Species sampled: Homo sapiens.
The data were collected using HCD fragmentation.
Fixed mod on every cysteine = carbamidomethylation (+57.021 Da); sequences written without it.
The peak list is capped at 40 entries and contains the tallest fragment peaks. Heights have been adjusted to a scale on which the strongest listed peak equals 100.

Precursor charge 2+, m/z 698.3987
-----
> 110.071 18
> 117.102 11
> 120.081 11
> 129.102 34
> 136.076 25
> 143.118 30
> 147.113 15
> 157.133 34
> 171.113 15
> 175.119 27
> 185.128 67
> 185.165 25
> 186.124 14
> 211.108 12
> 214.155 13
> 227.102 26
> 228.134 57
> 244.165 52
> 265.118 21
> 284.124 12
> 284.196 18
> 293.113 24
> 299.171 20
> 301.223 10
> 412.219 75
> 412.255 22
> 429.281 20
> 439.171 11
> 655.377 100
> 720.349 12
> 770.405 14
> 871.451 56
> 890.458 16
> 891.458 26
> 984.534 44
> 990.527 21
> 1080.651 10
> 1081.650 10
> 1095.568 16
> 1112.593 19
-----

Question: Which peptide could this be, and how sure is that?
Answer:
1. LAVQITDPEGKPK (0.99)

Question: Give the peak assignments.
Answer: y6 655.377 | internal-PEGK 412.219 | b2 185.128 | internal-VQ 228.134 | y8 871.451 | y2 244.165 | y9 984.534 | y1-H2O 129.102 | a2 157.133 | internal-AV-CO 143.118 | internal-PE 227.102 | b4 412.255 | y4 429.281 | internal-AVQ 299.171 | y10 1112.593 | b3 284.196 | y10-NH3 1095.568 | y1 147.113 | internal-AV 171.113 | y7 770.405 | internal-GK 186.124 | internal-PEG 284.124

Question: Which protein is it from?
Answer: Filamin-A (FLNA, P21333), residues 1580 to 1592.